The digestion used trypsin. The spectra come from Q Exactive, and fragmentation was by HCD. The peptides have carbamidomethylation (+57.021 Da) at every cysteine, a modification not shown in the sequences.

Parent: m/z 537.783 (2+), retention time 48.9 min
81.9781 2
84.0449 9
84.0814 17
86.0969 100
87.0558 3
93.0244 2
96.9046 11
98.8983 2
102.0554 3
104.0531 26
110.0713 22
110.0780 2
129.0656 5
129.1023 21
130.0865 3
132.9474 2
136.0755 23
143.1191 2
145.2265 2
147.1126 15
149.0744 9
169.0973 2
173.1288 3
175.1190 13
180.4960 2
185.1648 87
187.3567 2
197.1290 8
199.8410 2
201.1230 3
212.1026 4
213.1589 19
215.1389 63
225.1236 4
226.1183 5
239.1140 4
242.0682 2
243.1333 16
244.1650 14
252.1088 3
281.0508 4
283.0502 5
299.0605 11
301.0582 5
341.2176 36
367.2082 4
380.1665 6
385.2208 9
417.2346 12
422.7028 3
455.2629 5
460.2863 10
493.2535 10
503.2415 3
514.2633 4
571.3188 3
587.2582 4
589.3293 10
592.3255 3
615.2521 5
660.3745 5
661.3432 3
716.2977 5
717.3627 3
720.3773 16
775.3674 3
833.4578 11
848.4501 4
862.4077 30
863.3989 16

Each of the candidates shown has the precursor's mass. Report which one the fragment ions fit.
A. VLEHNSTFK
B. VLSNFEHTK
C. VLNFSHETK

B. Count the b and y ions that match: 3 for A, 7 for B and 4 for C.

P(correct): 0.99
Assigned peaks:
ion	m/z
imm. E-H2O	84.0449
imm. K-NH3	84.0814
imm. L/I	86.0969
imm. N	87.0558
imm. E	102.0554
imm. H	110.0713
y_1-H2O	129.1023
y_1-NH3	130.0865
y_1	147.1126
a_2	185.1648
b_2	213.1589
y_3-H2O	367.2082
y_3	385.2208
y_7-H2O(2+)	422.7028
y_4	514.2633
y_5	661.3432
y_6	775.3674
y_7	862.4077
Probably co-isolated: EILGAHNPPK, charge 2, m/z 538.30; its peaks: b_2 243.1333, y_2 244.1650, y_3 341.2176, y_4 455.2629, y_5 592.3255, y_7 720.3773